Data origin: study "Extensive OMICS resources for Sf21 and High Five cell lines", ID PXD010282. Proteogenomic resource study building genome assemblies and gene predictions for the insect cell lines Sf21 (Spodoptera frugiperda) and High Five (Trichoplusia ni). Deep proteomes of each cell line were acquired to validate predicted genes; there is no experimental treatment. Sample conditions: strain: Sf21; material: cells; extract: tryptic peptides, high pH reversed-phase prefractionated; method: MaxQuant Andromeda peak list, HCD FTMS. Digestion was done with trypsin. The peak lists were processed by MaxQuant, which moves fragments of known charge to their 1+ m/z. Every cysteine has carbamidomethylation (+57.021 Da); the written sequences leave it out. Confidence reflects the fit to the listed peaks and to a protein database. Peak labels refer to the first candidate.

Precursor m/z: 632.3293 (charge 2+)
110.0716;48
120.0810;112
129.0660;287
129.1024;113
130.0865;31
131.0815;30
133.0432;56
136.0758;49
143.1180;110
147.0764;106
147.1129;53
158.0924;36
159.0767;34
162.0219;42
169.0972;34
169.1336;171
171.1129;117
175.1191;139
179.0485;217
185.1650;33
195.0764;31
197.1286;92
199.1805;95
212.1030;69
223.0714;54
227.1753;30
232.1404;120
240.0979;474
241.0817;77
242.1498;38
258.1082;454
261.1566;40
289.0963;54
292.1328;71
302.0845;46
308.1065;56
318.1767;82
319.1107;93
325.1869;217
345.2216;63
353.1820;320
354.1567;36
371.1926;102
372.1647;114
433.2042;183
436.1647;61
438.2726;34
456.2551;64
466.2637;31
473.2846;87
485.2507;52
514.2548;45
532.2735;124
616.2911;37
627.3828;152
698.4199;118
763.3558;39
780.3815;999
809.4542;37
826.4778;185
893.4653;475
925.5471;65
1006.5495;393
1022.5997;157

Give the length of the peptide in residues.
10 residues long.

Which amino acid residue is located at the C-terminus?
That is arginine (R).

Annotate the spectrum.
y(6) 780.3815, y(7) 893.4653, b(2)-H2O 240.0979, b(2) 258.1082, y(8) 1006.5495, b(3)-H2O 353.1820, y(1) 175.1191, y(2) 232.1404, internal LG 171.1129, immonium F 120.0810, internal LG-CO 143.1180, b(3) 371.1926, internal LI-CO 199.1805, y(4) 473.2846, b(2)-NH3 241.0817, y(4)-NH3 456.2551, y(3) 345.2216, internal FCQ 436.1647, internal FC 308.1065, immonium C(cam) 133.0432, internal CQ 289.0963, y(6)-NH3 763.3558, internal QL 242.1498, y(5)-NH3 616.2911, y(1)-NH3 158.0924, b(4)-H2O 466.2637, internal LI 227.1753

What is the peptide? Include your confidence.
EQLIFCQLGR [99%]

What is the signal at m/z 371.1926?
m/z 371.1926 corresponds to b(3), i.e. the first 3 residues (EQL), charge 1+.

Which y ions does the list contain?
y1, y2, y3, y4, y6, y7 and y8.

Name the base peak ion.
At m/z 780.3815 the ion is y(6), which denotes the last 6 residues (FCQLGR), charge 1+.